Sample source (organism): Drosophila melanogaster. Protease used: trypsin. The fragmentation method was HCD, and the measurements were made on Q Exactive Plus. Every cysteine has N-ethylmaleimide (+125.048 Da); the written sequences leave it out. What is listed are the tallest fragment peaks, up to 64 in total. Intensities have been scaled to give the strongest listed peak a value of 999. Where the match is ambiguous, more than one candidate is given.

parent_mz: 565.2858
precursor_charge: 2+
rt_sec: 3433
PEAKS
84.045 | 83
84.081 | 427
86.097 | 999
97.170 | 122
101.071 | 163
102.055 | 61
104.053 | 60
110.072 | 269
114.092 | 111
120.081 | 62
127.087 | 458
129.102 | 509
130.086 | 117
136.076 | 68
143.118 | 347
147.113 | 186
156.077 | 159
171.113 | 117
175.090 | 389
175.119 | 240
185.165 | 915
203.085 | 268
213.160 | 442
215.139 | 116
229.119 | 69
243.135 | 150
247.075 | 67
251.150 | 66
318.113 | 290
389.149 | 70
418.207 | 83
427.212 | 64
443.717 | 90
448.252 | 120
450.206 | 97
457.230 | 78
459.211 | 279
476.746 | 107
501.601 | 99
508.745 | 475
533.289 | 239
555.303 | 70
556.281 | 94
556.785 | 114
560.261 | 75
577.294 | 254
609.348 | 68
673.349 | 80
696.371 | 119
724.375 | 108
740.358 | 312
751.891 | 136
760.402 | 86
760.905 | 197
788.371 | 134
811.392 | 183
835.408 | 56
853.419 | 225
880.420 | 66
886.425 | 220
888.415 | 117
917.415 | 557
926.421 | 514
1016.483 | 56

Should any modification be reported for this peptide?
Yes, modified as follows: oxidation on M8.

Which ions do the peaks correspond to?
imm. E-H2O 84.045, imm. L/I 86.097, imm. E 102.055, imm. M 104.053, imm. H 110.072, y1 156.077, a2 185.165, b2 213.160, y7-H2O²⁺ 450.206, b4 457.230, y3 459.211, y8-CH4SO²⁺ 476.746, y8²⁺ 508.745, p-CH4SO²⁺ 533.289, p-H2O²⁺ 556.281, p-H2O²⁺ isotope 556.785, y4 560.261, y5-CH4SO 609.348, y5 673.349, y6-CH4SO 724.375, y6 788.371, y7-CH4SO 853.419, y7 917.415, y8 1016.483

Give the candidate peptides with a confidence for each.
IVEDLTRM[+15.9949]H (high, 99%)
Probably co-isolated: AMDAYETATR (2+), giving y1 175.119, b2 203.085, b3 318.113, b4 389.149, y4 448.252, y5 577.294, y6 740.358, y7 811.392, y8 926.421